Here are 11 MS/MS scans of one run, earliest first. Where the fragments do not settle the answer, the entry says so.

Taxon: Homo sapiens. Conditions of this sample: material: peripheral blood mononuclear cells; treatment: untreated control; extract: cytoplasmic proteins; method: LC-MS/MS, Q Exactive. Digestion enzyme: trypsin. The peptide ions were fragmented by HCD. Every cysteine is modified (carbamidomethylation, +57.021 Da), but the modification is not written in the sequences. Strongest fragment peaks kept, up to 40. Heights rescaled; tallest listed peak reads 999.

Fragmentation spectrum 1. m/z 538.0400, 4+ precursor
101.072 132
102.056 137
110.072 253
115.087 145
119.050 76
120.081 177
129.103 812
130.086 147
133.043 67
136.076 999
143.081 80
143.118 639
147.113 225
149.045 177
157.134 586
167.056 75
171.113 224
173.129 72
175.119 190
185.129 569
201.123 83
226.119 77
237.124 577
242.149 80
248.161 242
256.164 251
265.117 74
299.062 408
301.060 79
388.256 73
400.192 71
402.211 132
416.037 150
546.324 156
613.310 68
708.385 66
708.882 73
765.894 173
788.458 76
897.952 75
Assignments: y1 +K = 147.113, y2 +T = 248.161, y5 +GQL = 546.324, y7 +NK = 788.458, y13^2 = 708.385, y14^2 +N[Deamidated] = 765.894, y16^2 +TY = 897.952, b2 +LA = 185.129, b3 +A = 256.164, y1-18 = 129.103, y1-17 = 130.086, a2 = 157.134, AA-28 internal = 115.087, AA internal = 143.081, AV-28 internal = 143.118, AV internal = 171.113, VT-28 internal = 173.129, VT internal = 201.123, TY-28 internal = 237.124, QL internal = 242.149, TY internal = 265.117, imm. Q = 101.072, imm. Y = 136.076, y13^2 M+1 = 708.882
Peptide: LAAVTYN[Deamidated]GVDNNKNKGQLTK
Est. probability: 75%
Also possible: LAAVTYNGVDN[Deamidated]NKNKGQLTK (5%); LAAVTYNGVDNN[Deamidated]KNKGQLTK (5%)

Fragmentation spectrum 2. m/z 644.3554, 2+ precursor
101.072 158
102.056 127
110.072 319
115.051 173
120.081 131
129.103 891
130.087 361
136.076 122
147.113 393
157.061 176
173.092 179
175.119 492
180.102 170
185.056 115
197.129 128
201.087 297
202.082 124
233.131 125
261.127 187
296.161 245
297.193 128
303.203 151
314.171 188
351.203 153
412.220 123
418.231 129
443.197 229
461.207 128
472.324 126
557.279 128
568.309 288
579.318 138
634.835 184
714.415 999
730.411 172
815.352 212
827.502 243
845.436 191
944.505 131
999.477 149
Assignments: y1 +K = 147.113, y3 +GV = 303.203, y4 +D = 418.231, y7 +PAK = 714.415, y8 +I = 827.502, b2 +EA = 201.087, b3 +L = 314.171, b4 +M[Oxidation] = 461.207, y1-18 = 129.103, y1-17 = 130.087, b3-18 = 296.161, b4-18 = 443.197, a1 = 102.056, a2 = 173.092, LM[Oxidation]-28 internal = 233.131, LM[Oxidation] internal = 261.127, PAK internal = 297.193, PAKD internal = 412.220, PAKDGV internal = 568.309
Peptide: EALM[Oxidation]IPAKDGVK
Est. probability: 99%
Also possible: none

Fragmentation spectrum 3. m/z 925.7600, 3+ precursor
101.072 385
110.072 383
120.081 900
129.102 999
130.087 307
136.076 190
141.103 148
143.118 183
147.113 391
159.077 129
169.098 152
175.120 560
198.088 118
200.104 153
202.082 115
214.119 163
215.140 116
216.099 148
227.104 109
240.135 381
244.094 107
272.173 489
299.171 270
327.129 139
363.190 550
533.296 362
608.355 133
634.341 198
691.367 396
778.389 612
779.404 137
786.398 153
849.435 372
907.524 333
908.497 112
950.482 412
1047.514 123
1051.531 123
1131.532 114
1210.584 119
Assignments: y1 +K = 147.113, y3 +SE = 363.190, y5 +GL = 533.296, y6 +T = 634.341, y7 +G = 691.367, y8 +S = 778.389, y9 +A = 849.435, y10 +T = 950.482, y11 +T = 1051.531, b2 +AS = 159.077, y1-18 = 129.102, y1-17 = 130.087, b3-18 = 240.135, NT-18 internal = 198.088, NS internal = 202.082, VN internal = 214.119, NT internal = 216.099, NE internal = 244.094, imm. F = 120.081
Peptide: ASVNSETESSFNINENTTASGTGLSEK picked at isotope +1
Est. probability: 85%
Also possible: none

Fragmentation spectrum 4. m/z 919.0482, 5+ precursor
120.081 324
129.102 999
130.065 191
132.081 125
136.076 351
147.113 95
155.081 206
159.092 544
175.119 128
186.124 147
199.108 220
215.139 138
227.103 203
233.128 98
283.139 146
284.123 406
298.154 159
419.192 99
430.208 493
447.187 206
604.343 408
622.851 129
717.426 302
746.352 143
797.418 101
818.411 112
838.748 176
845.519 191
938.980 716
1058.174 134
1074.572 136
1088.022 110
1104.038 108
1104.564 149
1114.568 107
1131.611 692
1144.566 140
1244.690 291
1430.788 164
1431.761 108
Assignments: y1 +R = 175.119, y5 = 604.343, y6 +I = 717.426, y7 +K = 845.519, y9 +ND = 1074.572, y10 +G = 1131.611, y11 +L = 1244.690, y11^2 = 622.851, y12 +W = 1430.788, y13^2 +Y = 797.418, y16^2 +PGE = 938.980, y19^2 +CGL = 1104.038, b3 +KWD = 430.208, b6 +PYK = 818.411, y3-18^2 = 186.124, y10-17 = 1114.568, b2-17 = 298.154, PG internal = 155.081, LT internal = 215.139, PGE internal = 284.123, PGEY internal = 447.187, PGEYWL internal = 746.352, imm. F = 120.081, imm. Y = 136.076, imm. W = 159.092
Peptide: KWDPYKQGFGNVATNTDGKNYCGLPGEYWLGNDKISQLTR
Est. probability: 90%
Also possible: none

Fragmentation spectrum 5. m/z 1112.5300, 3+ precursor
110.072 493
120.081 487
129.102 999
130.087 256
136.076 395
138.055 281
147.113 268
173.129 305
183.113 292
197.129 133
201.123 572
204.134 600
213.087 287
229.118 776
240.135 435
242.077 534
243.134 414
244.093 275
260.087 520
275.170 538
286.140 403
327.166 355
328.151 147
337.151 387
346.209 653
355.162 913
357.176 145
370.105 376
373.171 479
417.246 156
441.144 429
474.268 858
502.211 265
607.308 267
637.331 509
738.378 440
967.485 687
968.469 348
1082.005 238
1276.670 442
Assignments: y1 +K = 147.113, y2 +G = 204.134, y3 +A = 275.170, y4 +A = 346.209, y5 +A = 417.246, y6 +G = 474.268, y7 +Y = 637.331, y8 +T = 738.378, y10 +TQ = 967.485, b2 +LD = 229.118, b3 +G = 286.140, b4 +S = 373.171, y1-18 = 129.102, y1-17 = 130.087, b4-18 = 355.162, a2 = 201.123, DGS-18 internal = 242.077, LE internal = 243.134, NE internal = 244.093, DGS internal = 260.087, NEI internal = 357.176, imm. H = 110.072, imm. Y = 136.076
Peptide: LDGSLETTNEILDSASHDCPLVTQTYGAAAGK picked at isotope +1
Est. probability: 85%
Also possible: none

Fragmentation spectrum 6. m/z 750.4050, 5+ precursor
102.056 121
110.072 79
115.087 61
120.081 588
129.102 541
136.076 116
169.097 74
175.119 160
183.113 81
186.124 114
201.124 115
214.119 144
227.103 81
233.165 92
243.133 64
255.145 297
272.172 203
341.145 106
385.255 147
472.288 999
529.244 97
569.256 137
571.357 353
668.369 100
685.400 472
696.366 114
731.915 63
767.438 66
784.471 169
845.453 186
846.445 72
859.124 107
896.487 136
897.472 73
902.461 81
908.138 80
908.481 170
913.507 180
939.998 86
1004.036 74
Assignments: y1 +R = 175.119, y2 +P = 272.172, y3 +L = 385.255, y4 +S = 472.288, y5 +V = 571.357, y6 +N = 685.400, y7 +V = 784.471, y8 +E = 913.507, b12^2 = 731.915, b15^2 +EWT = 939.998, b16^2 +K = 1004.036, b21^3 = 859.124, b22^3 +F = 908.138, y2-17 = 255.145, y6-17 = 668.369, y7-17 = 767.438, y8-17 = 896.487, SL-18 internal = 183.113, VN-28 internal = 186.124, SL internal = 201.124, VN internal = 214.119, PE internal = 227.103, IE internal = 243.133, PEN internal = 341.145, PENLD internal = 569.256, imm. E = 102.056, imm. H = 110.072, imm. F = 120.081
Peptide: KIEEQLTLEKLHEWTKPENLDFIEVNVSLPR
Est. probability: 90%
Also possible: none

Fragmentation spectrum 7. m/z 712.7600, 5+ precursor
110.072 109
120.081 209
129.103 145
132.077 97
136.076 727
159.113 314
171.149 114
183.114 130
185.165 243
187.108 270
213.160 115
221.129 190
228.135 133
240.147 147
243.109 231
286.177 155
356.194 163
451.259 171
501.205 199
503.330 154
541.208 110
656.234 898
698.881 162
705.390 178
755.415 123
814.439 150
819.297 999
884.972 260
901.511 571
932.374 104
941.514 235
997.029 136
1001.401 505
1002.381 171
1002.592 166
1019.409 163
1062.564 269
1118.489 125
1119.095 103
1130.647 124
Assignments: y4 = 503.330, y6 +SD = 705.390, y8 +PV = 901.511, y8^2 = 451.259, y10 +KT = 1130.647, y12^2 +HE = 698.881, y15^2 +CVL = 884.972, y16^2 +L = 941.514, y18^2 +NQ = 1062.564, y1-18 = 129.103, y17-17^2 = 997.029, SVV internal = 286.177, LNQ internal = 356.194, imm. H = 110.072, imm. Y = 136.076
Peptide: [Acetyl]-M[Oxidation]PCAEDYLSVVLNQLCVLHEKTPVSDRVTK
Est. probability: 90%
Also possible: none

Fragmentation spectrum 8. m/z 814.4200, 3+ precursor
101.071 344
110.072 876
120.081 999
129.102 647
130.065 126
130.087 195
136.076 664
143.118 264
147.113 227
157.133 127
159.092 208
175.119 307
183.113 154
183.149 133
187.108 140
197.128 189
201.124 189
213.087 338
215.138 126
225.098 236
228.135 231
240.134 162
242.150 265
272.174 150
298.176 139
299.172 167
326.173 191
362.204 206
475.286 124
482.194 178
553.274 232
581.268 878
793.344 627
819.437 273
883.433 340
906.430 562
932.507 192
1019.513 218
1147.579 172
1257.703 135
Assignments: y1 +K = 147.113, y3 +NT = 362.204, y4 +L = 475.286, y7 +FNM[Oxidation] = 883.433, b2 +HS = 225.098, b4 +EQ = 482.194, b5 +V = 581.268, b7 +PD = 793.344, b8 +I = 906.430, b9 +L = 1019.513, b10 +Q = 1147.579, y1-18 = 129.102, y1-17 = 130.087, y7-64 = 819.437, a5 = 553.274, VP internal = 197.128, PD internal = 213.087, QV internal = 228.135, LQ internal = 242.150, LNA internal = 299.172, PDI internal = 326.173, imm. Q = 101.071, imm. H = 110.072, imm. F = 120.081
Peptide: HSEQVPDILQLNAIFNM[Oxidation]LNTK
Est. probability: 99%
Also possible: none

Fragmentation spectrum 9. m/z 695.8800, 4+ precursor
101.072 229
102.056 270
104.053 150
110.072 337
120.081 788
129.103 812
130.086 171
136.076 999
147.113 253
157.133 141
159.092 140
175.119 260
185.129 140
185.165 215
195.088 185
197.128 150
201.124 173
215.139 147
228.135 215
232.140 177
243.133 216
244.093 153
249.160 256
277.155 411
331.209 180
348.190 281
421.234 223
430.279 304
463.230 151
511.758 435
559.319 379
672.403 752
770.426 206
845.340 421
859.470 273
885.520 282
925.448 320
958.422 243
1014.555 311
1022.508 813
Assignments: y1 +K = 147.113, y8 = 925.448, y8^2 = 463.230, y9 +P = 1022.508, y9^2 = 511.758, b8 = 859.470, y1-18 = 129.103, y1-17 = 130.086, b4-18^2 = 243.133, b7-18 = 770.426, b8-18^2 = 421.234, YLA internal = 348.190, imm. Q = 101.072, imm. E = 102.056, imm. H = 110.072, imm. Y = 136.076, imm. W = 159.092
Peptide: KCLTLATAVVQLYLALPPGAEHWTK
Est. probability: 60%
Also possible: none

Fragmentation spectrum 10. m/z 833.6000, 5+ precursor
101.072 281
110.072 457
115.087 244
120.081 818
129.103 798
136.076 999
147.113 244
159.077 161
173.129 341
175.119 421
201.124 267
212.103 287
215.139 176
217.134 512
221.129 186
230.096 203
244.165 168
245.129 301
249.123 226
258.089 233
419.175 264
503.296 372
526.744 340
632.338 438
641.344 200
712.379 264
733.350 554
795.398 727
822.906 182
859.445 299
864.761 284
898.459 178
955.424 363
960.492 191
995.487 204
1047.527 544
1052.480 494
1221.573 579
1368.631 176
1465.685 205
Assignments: y1 +R = 175.119, y4 +TIN = 503.296, y5 +E = 632.338, y6 +Y = 795.398, y7 +C = 955.424, y8 +P = 1052.480, y8^2 = 526.744, b15^2 = 822.906, b23^3 = 864.761, TG internal = 159.077, TI internal = 215.139, FT-28 internal = 221.129, PC-28 internal = 230.096, FT internal = 249.123, PC internal = 258.089, imm. Q = 101.072, imm. H = 110.072, imm. F = 120.081, imm. Y = 136.076
Peptide: KFDLGQDVIDFTGHALALYRTDDYLDQPCYETINR picked at isotope +1
Est. probability: 40%
Also possible: KFDLGQDVIDFTGHALALYRTDDYLDQ[Deamidated]PCYETINR (15%)

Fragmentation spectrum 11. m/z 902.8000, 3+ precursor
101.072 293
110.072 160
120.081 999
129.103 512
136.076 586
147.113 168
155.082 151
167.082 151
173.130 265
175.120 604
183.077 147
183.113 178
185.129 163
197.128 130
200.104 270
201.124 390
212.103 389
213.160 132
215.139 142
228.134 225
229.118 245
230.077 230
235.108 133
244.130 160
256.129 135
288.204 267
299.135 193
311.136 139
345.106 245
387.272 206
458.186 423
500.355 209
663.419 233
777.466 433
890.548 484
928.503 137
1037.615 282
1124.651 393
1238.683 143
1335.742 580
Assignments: y1 +R = 175.120, y2 +L = 288.204, y3 +V = 387.272, y4 +L = 500.355, y5 +Y = 663.419, y6 +N = 777.466, y7 +L = 890.548, y8 +F = 1037.615, y9 +S = 1124.651, y10 +N = 1238.683, y11 +P = 1335.742, b2 +LD = 229.118, b4 +ND = 458.186, a2 = 201.124, AQ internal = 200.104, PN internal = 212.103, LV internal = 213.160, QV internal = 228.134, DN internal = 230.077, SF internal = 235.108, PNS internal = 299.135, DND internal = 345.106, imm. Q = 101.072, imm. F = 120.081, imm. Y = 136.076
Peptide: LDNDISLEAQVGDPNSFLNYLVLR picked at isotope +1
Est. probability: 90%
Also possible: none